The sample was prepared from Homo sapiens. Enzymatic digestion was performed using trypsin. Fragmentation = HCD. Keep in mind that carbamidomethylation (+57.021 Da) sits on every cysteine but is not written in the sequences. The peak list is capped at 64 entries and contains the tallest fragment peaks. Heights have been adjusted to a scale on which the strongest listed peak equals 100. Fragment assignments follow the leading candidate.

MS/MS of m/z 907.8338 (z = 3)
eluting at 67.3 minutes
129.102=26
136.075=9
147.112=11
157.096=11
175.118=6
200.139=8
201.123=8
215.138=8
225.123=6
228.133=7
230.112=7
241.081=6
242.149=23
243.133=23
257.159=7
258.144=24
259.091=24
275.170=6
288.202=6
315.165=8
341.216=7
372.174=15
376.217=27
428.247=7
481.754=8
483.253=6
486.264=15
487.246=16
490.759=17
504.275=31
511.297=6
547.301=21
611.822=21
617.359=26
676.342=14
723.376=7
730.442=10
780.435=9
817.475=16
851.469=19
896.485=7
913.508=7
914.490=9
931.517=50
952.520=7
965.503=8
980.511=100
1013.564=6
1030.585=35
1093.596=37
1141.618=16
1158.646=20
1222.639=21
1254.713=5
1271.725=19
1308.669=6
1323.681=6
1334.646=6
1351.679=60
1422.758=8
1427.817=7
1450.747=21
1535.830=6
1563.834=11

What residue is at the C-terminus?
K (lysine).

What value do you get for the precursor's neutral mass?
2720.480 Da, obtained as 3 × (m/z − 1.00728).

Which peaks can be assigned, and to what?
[(147.112, "y1 +K"), (275.170, "y2 +Q"), (376.217, "y3 +T"), (504.275, "y4 +Q"), (617.359, "y5 +I"), (730.442, "y6 +L"), (817.475, "y7 +S"), (931.517, "y8 +N"), (1030.585, "y9 +V"), (1158.646, "y10 +Q"), (1271.725, "y11 +L"), (157.096, "b1 +[+43.0058]-L"), (258.144, "b2 +T"), (511.297, "b4 +PR"), (780.435, "b7 +PTA"), (851.469, "b8 +A"), (980.511, "b9 +E"), (490.759, "b9^2"), (1093.596, "b10 +L"), (547.301, "b10^2"), (1222.639, "b11 +E"), (611.822, "b11^2"), (1351.679, "b12 +E"), (676.342, "b12^2"), (1450.747, "b13 +V"), (1563.834, "b14 +L"), (257.159, "y2-H2O"), (486.264, "y4-H2O"), (487.246, "y4-NH3"), (913.508, "y8-H2O"), (914.490, "y8-NH3"), (1013.564, "y9-NH3"), (1141.618, "y10-NH3"), (481.754, "b9-H2O^2"), (1334.646, "b12-NH3"), (129.102, "a1"), (952.520, "a9"), (1323.681, "a12"), (1422.758, "a13"), (1535.830, "a14"), (200.139, "internal QV-CO"), (201.123, "internal SL"), (215.138, "internal EL-CO"), (225.123, "internal EL-H2O"), (228.133, "internal QV"), (230.112, "internal QT"), (241.081, "internal EE-H2O"), (242.149, "internal LQ"), (243.133, "internal EL"), (259.091, "internal EE"), (315.165, "internal NSL"), (341.216, "internal VLQ"), (372.174, "internal ELE"), (428.247, "internal NSLI")]

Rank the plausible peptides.
- [+43.0058]-LTPRPTAAELEEVLQVNSLIQTQK - firm, 99%

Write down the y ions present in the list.
y1, y2, y3, y4, y5, y6, y7, y8, y9, y10 and y11.

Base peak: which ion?
The peak at m/z 980.511 belongs to b9, i.e. the first 9 residues (LTPRPTAAE), charge 1+.